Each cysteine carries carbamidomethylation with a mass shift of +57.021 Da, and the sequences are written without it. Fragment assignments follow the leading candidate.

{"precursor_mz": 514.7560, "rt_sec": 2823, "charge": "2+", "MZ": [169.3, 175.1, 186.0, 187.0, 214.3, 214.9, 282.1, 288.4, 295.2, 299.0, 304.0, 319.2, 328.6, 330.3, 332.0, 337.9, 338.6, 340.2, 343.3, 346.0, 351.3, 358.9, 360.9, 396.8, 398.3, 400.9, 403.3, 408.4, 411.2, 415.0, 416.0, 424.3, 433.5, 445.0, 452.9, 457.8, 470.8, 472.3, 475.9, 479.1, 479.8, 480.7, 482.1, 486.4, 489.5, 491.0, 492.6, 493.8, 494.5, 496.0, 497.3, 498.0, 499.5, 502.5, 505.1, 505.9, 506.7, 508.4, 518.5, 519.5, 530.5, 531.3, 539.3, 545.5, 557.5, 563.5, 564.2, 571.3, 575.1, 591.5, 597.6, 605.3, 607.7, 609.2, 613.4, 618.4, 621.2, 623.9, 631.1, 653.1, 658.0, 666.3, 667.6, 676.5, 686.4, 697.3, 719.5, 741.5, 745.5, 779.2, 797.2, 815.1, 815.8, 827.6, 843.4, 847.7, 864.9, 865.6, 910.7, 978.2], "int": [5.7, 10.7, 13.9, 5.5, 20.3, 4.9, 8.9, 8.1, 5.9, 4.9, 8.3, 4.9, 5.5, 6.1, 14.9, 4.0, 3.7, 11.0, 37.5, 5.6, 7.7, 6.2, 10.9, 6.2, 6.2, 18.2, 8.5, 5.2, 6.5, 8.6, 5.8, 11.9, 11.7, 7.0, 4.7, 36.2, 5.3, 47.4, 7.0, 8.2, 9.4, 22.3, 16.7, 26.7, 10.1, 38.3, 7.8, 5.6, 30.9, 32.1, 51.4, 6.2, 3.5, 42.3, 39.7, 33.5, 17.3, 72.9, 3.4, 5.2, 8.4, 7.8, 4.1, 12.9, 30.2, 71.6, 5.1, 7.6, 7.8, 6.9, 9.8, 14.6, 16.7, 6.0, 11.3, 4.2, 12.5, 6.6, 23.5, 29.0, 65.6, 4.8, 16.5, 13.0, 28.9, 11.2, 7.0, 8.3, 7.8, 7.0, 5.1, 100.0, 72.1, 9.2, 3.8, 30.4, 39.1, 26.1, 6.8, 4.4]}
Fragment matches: 175.1: y1, 186.0: a2, 214.3: b2, 304.0: y2, 343.3: b3, 457.8: y8++, 472.3: y4, 539.3: b5-H2O, 557.5: b5, 571.3: y5, 686.4: y6
Peptide call: NVEDVPAER
Estimated confidence: 98%
Modifications: none; Observed mass: 1027.497 Da; Order not shown by the fragments: P6-A7

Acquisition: This sample is of Oncorhynchus mykiss origin. The sample: material: egg; extract: 1% SDS lysate, in-gel trypsin digest. Cleavage enzyme: trypsin. MS/MS on LTQ Orbitrap Elite, fragmentation by CID. Fragment m/z values are accurate only to about 0.5.